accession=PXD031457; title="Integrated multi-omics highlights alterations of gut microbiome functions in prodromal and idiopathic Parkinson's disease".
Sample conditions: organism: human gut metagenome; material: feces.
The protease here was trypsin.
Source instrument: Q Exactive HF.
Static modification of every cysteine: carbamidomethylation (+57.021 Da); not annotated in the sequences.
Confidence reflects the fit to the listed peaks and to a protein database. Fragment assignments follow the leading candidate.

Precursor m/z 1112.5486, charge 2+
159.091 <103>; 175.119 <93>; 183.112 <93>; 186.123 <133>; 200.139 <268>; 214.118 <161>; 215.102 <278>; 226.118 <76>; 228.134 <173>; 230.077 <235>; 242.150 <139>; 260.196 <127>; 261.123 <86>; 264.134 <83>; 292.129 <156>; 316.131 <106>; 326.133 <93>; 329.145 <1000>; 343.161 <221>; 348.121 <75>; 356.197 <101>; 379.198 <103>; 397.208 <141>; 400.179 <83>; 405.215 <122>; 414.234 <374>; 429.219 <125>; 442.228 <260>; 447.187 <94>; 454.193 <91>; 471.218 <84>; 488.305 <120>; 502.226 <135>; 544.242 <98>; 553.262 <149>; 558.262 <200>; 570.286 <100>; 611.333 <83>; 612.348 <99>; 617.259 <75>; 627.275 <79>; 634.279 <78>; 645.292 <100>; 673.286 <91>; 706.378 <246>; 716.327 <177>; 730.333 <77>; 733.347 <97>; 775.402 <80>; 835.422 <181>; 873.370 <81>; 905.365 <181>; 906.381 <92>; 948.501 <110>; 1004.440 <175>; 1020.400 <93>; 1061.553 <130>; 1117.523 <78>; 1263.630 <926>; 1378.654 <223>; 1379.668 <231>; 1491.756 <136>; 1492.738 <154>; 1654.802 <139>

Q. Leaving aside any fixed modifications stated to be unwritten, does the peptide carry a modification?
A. Modifications to report: none.

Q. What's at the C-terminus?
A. It is lysine (K).

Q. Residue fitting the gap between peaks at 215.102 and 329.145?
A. Spacing 114.043 -> asparagine (N), residue mass 114.043.

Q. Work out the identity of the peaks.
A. 200.139 -> internal NI-CO | 215.102 -> b2 | 228.134 -> internal NI | 230.077 -> internal DN | 242.150 -> internal IQ | 260.196 -> y2 | 264.134 -> internal QY-CO | 292.129 -> internal QY | 316.131 -> internal PSM | 329.145 -> b3 | 343.161 -> internal DNI | 348.121 -> internal ESM | 405.215 -> internal IQY | 414.234 -> a4 | 429.219 -> internal PSMI | 442.228 -> b4 | 447.187 -> internal SMEV | 471.218 -> internal DNIQ | 488.305 -> y4 | 553.262 -> b5-NH3 | 558.262 -> internal PSMIE | 570.286 -> b5 | 645.292 -> internal PSMIES | 706.378 -> y6 | 716.327 -> b6-NH3 | 733.347 -> b6 | 835.422 -> y7 | 948.501 -> y8 | 1263.630 -> y11 | 1378.654 -> y12 | 1379.668 -> y12 iso1 | 1654.802 -> y14

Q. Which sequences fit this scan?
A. VDNIQYLDPSMIESMEVLK
How sure: 99%

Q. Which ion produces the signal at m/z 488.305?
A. The signal at m/z 488.305 corresponds to y4, namely the last 4 residues (EVLK), charge 1+.